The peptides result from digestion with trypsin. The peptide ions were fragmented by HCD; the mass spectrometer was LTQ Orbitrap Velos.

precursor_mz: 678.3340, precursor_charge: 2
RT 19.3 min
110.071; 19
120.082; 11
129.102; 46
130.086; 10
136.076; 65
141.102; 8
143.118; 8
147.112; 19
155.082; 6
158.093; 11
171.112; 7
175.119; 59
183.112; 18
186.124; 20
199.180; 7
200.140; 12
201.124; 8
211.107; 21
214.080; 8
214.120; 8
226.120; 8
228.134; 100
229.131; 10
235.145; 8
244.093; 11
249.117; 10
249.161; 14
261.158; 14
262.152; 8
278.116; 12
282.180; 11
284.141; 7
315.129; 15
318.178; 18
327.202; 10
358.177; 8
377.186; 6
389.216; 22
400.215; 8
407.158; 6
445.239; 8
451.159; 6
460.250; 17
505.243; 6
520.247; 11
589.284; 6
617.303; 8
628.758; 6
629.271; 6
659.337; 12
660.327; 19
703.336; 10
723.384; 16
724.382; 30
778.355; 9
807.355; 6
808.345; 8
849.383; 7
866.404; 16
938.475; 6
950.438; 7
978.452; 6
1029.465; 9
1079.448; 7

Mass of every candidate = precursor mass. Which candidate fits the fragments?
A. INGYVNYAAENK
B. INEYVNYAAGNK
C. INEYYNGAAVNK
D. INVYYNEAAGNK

D - INVYYNEAAGNK. A count of matched b and y ions gives 3 for A, 7 for B, 4 for C and 11 for D.

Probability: 99%
Annotated peaks:
mz,ion
228.134,b2
136.076,immonium Y
129.102,y1-H2O
389.216,y4
211.107,b2-NH3
147.112,y1
318.178,y3
460.250,y5
866.404,y8
315.129,int(NEA)
261.158,y2
200.140,a2
327.202,b3
703.336,y7
130.086,y1-NH3
1029.465,y9
849.383,y8-NH3
950.438,b8-NH3
407.158,int(YNE)
589.284,y6